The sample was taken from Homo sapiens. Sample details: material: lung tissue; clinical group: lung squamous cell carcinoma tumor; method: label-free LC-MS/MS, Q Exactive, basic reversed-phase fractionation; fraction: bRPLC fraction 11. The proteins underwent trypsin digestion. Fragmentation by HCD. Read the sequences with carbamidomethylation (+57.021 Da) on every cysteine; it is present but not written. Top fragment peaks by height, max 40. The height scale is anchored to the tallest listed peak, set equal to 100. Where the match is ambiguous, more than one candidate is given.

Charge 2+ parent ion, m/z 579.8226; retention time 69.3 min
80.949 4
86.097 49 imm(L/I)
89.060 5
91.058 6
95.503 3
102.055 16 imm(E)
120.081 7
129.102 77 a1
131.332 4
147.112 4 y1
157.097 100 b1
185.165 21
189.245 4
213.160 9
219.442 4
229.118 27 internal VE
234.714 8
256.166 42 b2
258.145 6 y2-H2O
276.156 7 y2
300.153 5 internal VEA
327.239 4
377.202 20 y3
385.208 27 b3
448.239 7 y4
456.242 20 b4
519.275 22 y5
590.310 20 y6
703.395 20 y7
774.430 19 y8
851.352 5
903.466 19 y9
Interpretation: [Carbamyl]-LVEALAAATEK (confidence 0.99)
PTMs: carbamylation on the N-terminus
Elemental formula: C50H87N13O18
Mass error: +1.2 ppm
Backbone bonds with an ion: 10 of 10
Source protein: Tudor-interacting repair regulator protein (NUDT16L1, Q9BRJ7)
Residues: 188-198
Residues whose order the peaks leave open: none